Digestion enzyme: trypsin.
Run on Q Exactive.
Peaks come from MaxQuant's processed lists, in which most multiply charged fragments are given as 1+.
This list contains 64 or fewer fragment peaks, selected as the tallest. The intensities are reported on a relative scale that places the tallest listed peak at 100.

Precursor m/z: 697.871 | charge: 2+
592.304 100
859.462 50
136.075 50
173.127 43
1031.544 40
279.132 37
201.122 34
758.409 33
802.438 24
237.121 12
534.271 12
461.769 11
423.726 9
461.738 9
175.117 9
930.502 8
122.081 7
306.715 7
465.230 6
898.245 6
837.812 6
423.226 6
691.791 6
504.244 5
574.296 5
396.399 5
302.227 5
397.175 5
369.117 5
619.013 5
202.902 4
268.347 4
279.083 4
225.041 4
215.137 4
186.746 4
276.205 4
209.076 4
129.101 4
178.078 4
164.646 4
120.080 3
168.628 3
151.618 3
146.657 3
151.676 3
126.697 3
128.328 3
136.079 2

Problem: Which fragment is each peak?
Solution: 120.080 is Imm-F | 129.101 is y1-H2O | 136.075 is Imm-Y | 173.127 is a2 | 201.122 is b2 | 465.230 is b4 | 574.296 is y5-H2O | 592.304 is y5 | 802.438 is y7 | 859.462 is y8 | 930.502 is y9 | 1031.544 is y10

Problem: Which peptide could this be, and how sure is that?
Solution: {"SLYTAGPLPFNSK": "confident, 99%"}

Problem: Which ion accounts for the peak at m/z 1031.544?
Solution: It is y10 at m/z 1031.544: the last 10 residues (TAGPLPFNSK), charge 1+.